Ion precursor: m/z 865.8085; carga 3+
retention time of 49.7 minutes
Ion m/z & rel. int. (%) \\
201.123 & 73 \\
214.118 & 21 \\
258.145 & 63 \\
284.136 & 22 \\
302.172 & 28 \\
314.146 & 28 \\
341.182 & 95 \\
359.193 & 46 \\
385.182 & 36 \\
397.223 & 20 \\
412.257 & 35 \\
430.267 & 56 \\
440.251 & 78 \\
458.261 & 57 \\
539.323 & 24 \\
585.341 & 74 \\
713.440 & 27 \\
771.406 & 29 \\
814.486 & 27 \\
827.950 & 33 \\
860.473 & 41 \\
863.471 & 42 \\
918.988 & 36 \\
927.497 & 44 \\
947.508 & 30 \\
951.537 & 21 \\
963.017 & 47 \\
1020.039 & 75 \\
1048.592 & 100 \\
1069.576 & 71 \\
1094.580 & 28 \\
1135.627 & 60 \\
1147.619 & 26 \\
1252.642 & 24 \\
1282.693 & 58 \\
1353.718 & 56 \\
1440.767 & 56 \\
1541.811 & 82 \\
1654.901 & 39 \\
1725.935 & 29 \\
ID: SLTGVVNAQALTSAFSPHTKPWIGL, high, 99%
Modifications: none
Precursor error: +6.9 ppm
Bonds covered: 19 of 24
Order taken from the database: S1-L2, P21-L25
Fragment matches: 201.123: b2 | 214.118: internal-VN | 258.145: internal-TGV | 302.172: b3 | 314.146: internal-NAQ | 341.182: b4-H2O | 359.193: b4 | 385.182: internal-NAQA | 397.223: internal-PWI | 430.267: a5 | 440.251: b5-H2O | 458.261: b5 | 539.323: b6-H2O | 585.341: y5 | 713.440: y6 | 771.406: y14 2+ | 814.486: y7 | 827.950: y15 2+ | 863.471: y16 2+ | 918.988: y17-NH3 2+ | 927.497: y17 2+ | 951.537: y8 | 963.017: y18 2+ | 1020.039: y19 2+ | 1048.592: y9 | 1069.576: y20 2+ | 1135.627: y10 | 1282.693: y11 | 1353.718: y12 | 1440.767: y13 | 1541.811: y14 | 1654.901: y15 | 1725.935: y16

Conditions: The sample material stems from Homo sapiens. Experimental condition: run type: fraction series; material: cell lysate tryptic digest; method: 2D SCX-RP UHPLC-MS/MS, short gradients; fraction: SCX 500 mM salt step. Fragmented using HCD.